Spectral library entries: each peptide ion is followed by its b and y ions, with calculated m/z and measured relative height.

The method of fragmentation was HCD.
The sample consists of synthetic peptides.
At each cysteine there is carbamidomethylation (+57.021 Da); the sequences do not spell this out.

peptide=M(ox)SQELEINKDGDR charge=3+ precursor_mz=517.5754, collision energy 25
175.119[14] y1; 235.075[29] b2; 290.146[1] y2; 295.648[8] y5++; 347.167[17] y3;
352.670[21] y6++; 363.133[13] b3; 409.212[37] y7++; 462.194[27] y4; 473.733[50] y8++;
492.176[11] b4; 530.275[86] y9++; 590.289[11] y5; 594.796[99] y10++; 602.779[2] b10++;
605.260[5] b5; 658.826[100] y11++; 688.804[2] b12++; 702.342[94] y12++; 704.332[15] y6;
734.303[9] b6; 817.416[6] y7; 847.387[2] b7; 946.459[3] y8; 961.430[1] b8;
1059.543[2] y9; 1188.585[1] y10

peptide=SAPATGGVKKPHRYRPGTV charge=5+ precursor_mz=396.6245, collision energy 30
110.071[5] H immonium; 118.086[13] y1; 159.076[36] b2; 446.930[9] y11+++; 493.270[8] y8++;
498.960[6] y13+++; 517.967[40] y14+++; 536.302[6] b15+++; 541.796[100] y9++; 551.650[54] y15+++;
575.329[57] y16+++; 605.844[57] y10++; 669.891[53] y11++; 747.936[13] y13++; 776.447[42] y14++;
826.971[6] y15++

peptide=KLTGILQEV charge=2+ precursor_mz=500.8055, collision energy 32
118.086[77] y1; 242.186[14] b2; 247.129[14] y2; 343.234[12] b3; 375.187[8] y3;
400.255[7] b4; 442.266[4] b8++; 488.271[6] y4; 513.340[100] b5; 626.424[81] b6;
754.482[60] b7; 759.425[4] y7; 883.525[31] b8

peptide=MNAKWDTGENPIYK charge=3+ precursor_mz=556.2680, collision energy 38
147.113[44] y1; 246.091[32] b2; 260.660[12] y4++; 310.176[98] y2; 317.128[14] b3;
423.260[11] y3; 445.223[3] b4; 520.313[100] y4; 631.302[3] b5; 634.356[27] y5;
675.838[3] y11++; 746.329[8] b6; 763.398[11] y6; 820.420[30] y7; 904.398[3] b8;
921.468[17] y8; 1033.441[3] b9; 1036.495[19] y9; 1222.574[23] y10; 1350.669[3] y11

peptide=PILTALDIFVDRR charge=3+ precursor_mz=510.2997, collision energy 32
166.114[3] y2++; 175.119[7] y1; 211.144[19] b2; 324.228[3] b3; 331.220[14] y2;
403.238[20] y6++; 517.293[3] y8++; 552.812[10] y9++; 603.336[33] y10++; 659.878[100] y11++;
692.384[2] y5; 716.420[30] y12++

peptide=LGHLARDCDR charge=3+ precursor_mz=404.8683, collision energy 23
171.113[6] b2; 175.119[9] y1; 308.172[13] b3; 324.701[3] b6++; 361.156[2] y5++;
382.214[24] b7++; 396.674[20] y6++; 421.256[2] b4; 450.177[24] y3; 453.217[62] y7++;
519.743[7] b9++; 521.746[38] y8++; 550.257[100] y9++; 565.203[4] y4

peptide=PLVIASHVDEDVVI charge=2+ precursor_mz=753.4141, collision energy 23
132.102[3] y1; 211.144[5] b2; 231.170[32] y2; 310.213[5] b3; 330.239[1] y3;
423.297[2] b4; 466.764[1] b9++; 494.334[2] b5; 531.285[2] b10++; 574.308[1] y5;
581.366[1] b6; 588.798[100] b11++; 638.333[85] b12++; 687.867[24] b13++; 718.425[1] b7;
817.493[3] b8; 932.520[2] b9; 1012.495[1] y9; 1061.563[3] b10; 1083.532[1] y10;
1176.589[28] b11; 1196.616[2] y11; 1275.658[52] b12; 1295.684[2] y12; 1374.726[5] b13

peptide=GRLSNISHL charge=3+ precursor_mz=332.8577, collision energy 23
132.102[22] y1; 214.130[20] b2; 269.161[20] y2; 327.214[22] b3; 356.193[100] y3;
414.246[28] b4; 469.277[30] y4; 528.289[64] b5; 583.320[8] y5

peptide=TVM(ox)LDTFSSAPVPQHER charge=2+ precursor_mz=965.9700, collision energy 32
175.119[12] y1; 201.123[15] b2; 304.162[7] y2; 348.159[37] b3; 441.220[11] y3;
461.243[4] b4; 569.279[5] y4; 576.270[8] b5; 666.332[100] y5; 677.317[4] b6;
678.339[4] y12++; 765.400[4] y6; 792.394[2] y14++; 862.453[93] y7; 865.912[4] y15++;
933.490[33] y8; 1020.522[35] y9; 1069.487[2] b10; 1107.554[60] y10; 1254.623[37] y11;
1355.670[33] y12; 1470.697[25] y13; 1583.781[14] y14

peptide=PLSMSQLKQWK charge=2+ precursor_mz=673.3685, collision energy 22
147.113[27] y1; 211.144[36] b2; 298.176[22] b3; 333.192[23] y2; 429.217[7] b4;
461.251[25] y3; 516.249[8] b5; 568.300[100] y9++; 589.346[21] y4; 600.316[9] b10++;
624.842[23] y10++; 644.307[7] b6; 702.430[8] y5; 757.391[20] b7; 885.486[20] b8;
917.520[26] y7; 1013.545[18] b9; 1048.561[18] y8; 1135.593[59] y9; 1199.624[10] b10

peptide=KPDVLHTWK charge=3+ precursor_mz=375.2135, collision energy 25
147.113[10] y1; 226.155[1] b2; 286.153[7] y4++; 333.192[7] y2; 341.182[1] b3;
345.700[4] b6++; 392.229[5] y6++; 396.224[1] b7++; 434.240[17] y3; 440.250[5] b4;
449.743[6] y7++; 489.264[23] b8++; 498.269[100] y8++; 553.334[5] b5; 571.299[13] y4;
684.383[11] y5; 783.451[11] y6; 898.478[16] y7

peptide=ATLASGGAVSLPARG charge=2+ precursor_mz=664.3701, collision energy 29
173.092[16] b2; 232.140[2] y2; 286.176[31] b3; 303.178[2] y3; 350.211[1] y7++;
357.213[24] b4; 400.230[63] y4; 444.245[9] b5; 486.267[1] y11++; 501.267[2] b6;
513.314[18] y5; 521.786[6] y12++; 558.288[4] b7; 578.328[7] y13++; 600.346[70] y6;
628.852[1] y14++; 629.325[9] b8; 699.415[43] y7; 728.394[4] b9; 770.452[17] y8;
815.426[2] b10; 827.473[31] y9; 884.495[74] y10; 928.510[1] b11; 971.527[100] y11;
1025.563[2] b12; 1042.564[46] y12; 1155.648[7] y13

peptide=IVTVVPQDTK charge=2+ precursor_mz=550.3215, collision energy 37
213.160[23] b2; 248.160[10] y2; 294.653[1] y5++; 314.207[7] b3; 344.187[1] y6++;
363.187[12] y3; 413.276[2] b4; 491.246[4] y4; 512.344[1] b5; 588.299[100] y5;
687.367[18] y6; 786.436[3] y7; 887.483[12] y8; 986.552[1] y9

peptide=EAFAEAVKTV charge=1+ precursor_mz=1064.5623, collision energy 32
201.087[58] b2; 347.229[42] y3; 348.155[81] b3; 419.193[65] b4; 446.297[17] y4;
517.334[12] y5; 548.235[50] b5; 619.272[100] b6; 718.341[21] b7; 947.483[32] b9